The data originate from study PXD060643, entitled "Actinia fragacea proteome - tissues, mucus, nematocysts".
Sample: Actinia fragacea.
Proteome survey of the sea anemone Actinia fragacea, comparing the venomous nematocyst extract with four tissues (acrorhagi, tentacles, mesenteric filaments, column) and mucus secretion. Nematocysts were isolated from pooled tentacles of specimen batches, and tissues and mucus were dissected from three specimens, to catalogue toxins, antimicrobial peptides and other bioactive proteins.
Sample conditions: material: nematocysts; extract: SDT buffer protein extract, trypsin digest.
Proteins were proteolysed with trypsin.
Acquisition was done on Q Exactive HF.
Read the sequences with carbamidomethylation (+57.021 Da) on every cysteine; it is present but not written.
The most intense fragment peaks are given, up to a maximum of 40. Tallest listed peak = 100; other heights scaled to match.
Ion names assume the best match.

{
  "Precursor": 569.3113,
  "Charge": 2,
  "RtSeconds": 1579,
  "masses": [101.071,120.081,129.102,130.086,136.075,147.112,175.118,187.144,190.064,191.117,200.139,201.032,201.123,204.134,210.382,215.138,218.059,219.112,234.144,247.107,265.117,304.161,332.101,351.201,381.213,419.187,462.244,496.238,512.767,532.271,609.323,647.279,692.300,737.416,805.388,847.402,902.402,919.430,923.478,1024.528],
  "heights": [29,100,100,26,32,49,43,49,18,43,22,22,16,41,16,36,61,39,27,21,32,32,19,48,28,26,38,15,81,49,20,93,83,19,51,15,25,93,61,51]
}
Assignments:
129.102: y1-H2O
120.081: F immonium
512.767: y9^2+
923.478: y8
1024.528: y9
147.112: y1
187.144: a2
462.244: y8^2+
215.138: b2
381.213: y3
234.144: y2
130.086: y1-NH3
609.323: y5
737.416: y6
496.238: y4
Rank 1: ITGEKLDFSK (confidence 99%)
Calculated monoisotopic mass: 1136.6077 Da
Precursor error: +0.3 ppm
Cleavages seen: 8 of 9
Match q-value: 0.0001
Measured neutral mass: 1136.608 Da
Apparently also in the isolation window: GCNLCIDRE, 2+, precursor 568.75. Ions: b2 218.059, y2 304.161, b3 332.101, y3 419.187, y4 532.271, y5 692.300, y6 805.388, y7 919.430